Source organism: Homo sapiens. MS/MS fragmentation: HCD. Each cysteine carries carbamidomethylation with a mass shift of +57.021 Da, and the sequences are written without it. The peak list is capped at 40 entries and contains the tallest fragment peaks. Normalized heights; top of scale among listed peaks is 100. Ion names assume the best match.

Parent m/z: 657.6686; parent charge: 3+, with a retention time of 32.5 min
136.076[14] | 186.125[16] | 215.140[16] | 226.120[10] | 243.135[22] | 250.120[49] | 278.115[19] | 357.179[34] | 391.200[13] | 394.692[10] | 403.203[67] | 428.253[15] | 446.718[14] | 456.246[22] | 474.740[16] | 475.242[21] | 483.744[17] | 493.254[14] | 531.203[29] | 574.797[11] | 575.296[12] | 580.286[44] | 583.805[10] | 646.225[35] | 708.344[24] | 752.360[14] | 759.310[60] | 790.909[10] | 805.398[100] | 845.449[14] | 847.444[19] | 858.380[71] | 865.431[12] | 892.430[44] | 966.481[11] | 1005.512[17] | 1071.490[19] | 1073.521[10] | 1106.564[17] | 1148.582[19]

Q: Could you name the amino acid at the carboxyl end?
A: R, arginine.

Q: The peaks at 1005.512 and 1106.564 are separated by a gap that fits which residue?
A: The residue mass of threonine (T) is 101.048, which matches the gap of 101.052.

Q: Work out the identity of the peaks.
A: y4 at 493.254; y5 +S at 580.286; y6 +Q at 708.344; y7 +P at 805.398; y7^2 at 403.203; y8 +S at 892.430; y8^2 at 446.718; y9 +I at 1005.512; y10 +T at 1106.564; y14^2 at 790.909; y15^2 +L at 847.444; b2 +NY at 278.115; b3 +L at 391.200; b7 at 865.431; b8 +T at 966.481; b8^2 at 483.744; b10^2 +IS at 583.805; y4-H2O at 475.242; y7-NH3^2 at 394.692; b8-H2O^2 at 474.740; b10-H2O at 1148.582; b10-H2O^2 at 574.797; b10-NH3^2 at 575.296; a2 at 250.120; int LT at 215.140; int PQ at 226.120; imm(Y) at 136.076

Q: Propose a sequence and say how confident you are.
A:
- NYLSHHLTISPQSGNFR - 99%